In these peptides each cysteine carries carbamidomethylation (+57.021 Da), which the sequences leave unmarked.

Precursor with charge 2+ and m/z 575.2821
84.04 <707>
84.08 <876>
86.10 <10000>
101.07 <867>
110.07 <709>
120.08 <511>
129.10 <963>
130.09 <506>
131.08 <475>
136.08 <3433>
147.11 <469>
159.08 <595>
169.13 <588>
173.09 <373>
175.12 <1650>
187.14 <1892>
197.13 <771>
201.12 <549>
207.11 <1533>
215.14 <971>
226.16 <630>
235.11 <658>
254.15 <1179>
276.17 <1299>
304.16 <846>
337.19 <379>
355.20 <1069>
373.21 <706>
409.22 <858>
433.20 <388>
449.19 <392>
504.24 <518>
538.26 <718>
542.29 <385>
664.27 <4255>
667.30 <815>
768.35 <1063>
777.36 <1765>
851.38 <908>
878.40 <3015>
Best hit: GTITICAEER
Certainty: 0.99
Modified residues: only the fixed ones; Elemental formula: C46H80N14O18S; Theoretical neutral mass: 1148.5496 Da; Error: +0.1 ppm; Share of listed intensity explained: 63%; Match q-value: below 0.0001; Neutral mass: 1148.550 Da; Order taken from the database: G1-T2
Explained peaks:
84.04 <707> <imm E-H2O>
84.08 <876> <n/a>
86.10 <10000> <imm L/I>
101.07 <867> <n/a>
110.07 <709> <n/a>
120.08 <511> <n/a>
129.10 <963> <n/a>
130.09 <506> <n/a>
131.08 <475> <a2>
136.08 <3433> <n/a>
147.11 <469> <n/a>
159.08 <595> <b2>
169.13 <588> <n/a>
173.09 <373> <n/a>
175.12 <1650> <y1>
187.14 <1892> <internal TI-CO>
197.13 <771> <internal TI-H2O>
201.12 <549> <n/a>
207.11 <1533> <n/a>
215.14 <971> <internal TI>
226.16 <630> <n/a>
235.11 <658> <n/a>
254.15 <1179> <b3-H2O>
276.17 <1299> <n/a>
304.16 <846> <y2>
337.19 <379> <n/a>
355.20 <1069> <b4-H2O>
373.21 <706> <b4>
409.22 <858> <n/a>
433.20 <388> <y3>
449.19 <392> <n/a>
504.24 <518> <y4>
538.26 <718> <y9-NH3++>
542.29 <385> <n/a>
664.27 <4255> <y5>
667.30 <815> <n/a>
768.35 <1063> <n/a>
777.36 <1765> <y6>
851.38 <908> <n/a>
878.40 <3015> <y7>

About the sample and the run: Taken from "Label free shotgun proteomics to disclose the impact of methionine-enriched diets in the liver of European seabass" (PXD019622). Sample: Dicentrarchus labrax. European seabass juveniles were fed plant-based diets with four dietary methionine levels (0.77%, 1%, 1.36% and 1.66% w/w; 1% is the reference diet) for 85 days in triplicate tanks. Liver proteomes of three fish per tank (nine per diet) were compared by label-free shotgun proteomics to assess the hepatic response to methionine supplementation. Sample conditions: material: liver; time: 85 days of feeding. Proteolysis was carried out with trypsin. Source instrument: Q Exactive.